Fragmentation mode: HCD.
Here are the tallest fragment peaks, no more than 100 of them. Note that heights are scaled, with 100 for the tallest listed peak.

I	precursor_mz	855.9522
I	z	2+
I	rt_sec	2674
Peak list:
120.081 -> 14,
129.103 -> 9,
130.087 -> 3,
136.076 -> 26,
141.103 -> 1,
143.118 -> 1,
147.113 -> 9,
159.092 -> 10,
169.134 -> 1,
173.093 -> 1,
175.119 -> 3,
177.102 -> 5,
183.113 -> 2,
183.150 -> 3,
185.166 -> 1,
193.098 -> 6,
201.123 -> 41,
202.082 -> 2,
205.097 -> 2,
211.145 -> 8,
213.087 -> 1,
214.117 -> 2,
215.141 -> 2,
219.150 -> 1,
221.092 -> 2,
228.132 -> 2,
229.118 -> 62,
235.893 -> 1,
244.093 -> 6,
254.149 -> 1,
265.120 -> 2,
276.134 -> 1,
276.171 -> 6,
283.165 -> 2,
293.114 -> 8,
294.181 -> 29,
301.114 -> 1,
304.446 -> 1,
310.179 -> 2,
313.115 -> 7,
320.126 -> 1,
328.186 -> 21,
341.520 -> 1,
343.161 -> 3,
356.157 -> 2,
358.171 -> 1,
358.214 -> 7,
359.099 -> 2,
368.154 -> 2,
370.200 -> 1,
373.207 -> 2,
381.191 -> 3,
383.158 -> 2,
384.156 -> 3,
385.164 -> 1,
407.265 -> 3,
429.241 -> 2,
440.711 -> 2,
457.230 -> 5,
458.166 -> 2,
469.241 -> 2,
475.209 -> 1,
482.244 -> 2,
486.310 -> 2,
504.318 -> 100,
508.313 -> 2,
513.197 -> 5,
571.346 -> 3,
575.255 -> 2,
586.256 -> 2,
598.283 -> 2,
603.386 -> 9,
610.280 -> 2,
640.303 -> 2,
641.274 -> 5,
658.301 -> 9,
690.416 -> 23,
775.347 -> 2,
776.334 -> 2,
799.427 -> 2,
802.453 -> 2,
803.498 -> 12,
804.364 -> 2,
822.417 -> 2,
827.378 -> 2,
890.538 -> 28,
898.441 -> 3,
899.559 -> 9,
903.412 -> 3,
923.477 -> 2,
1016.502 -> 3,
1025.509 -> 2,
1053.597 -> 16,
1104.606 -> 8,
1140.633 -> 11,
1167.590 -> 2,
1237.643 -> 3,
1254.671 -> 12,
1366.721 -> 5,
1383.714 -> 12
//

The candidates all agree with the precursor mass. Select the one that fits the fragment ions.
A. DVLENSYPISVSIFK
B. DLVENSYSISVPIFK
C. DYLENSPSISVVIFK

B
Matched b and y ions stand at 11 for A, 16 for B and 3 for C.

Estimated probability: 99%
Fragment ions:
mz,ion
147.11,y1
294.18,y2
407.27,y3
504.32,y4
603.39,y5
690.42,y6
803.50,y7
890.54,y8
1053.60,y9
1140.63,y10
1254.67,y11
1383.71,y12
229.12,b2
328.19,b3
457.23,b4
658.30,b6
129.10,y1-H2O
130.09,y1-NH3
276.17,y2-H2O
486.31,y4-H2O
1237.64,y11-NH3
310.18,b3-H2O
641.27,b6-NH3
201.12,a2
183.15,internal-PI-CO
202.08,internal-NS
211.15,internal-PI
244.09,internal-EN
343.16,internal-VEN
358.21,internal-PIF
120.08,imm F
136.08,imm Y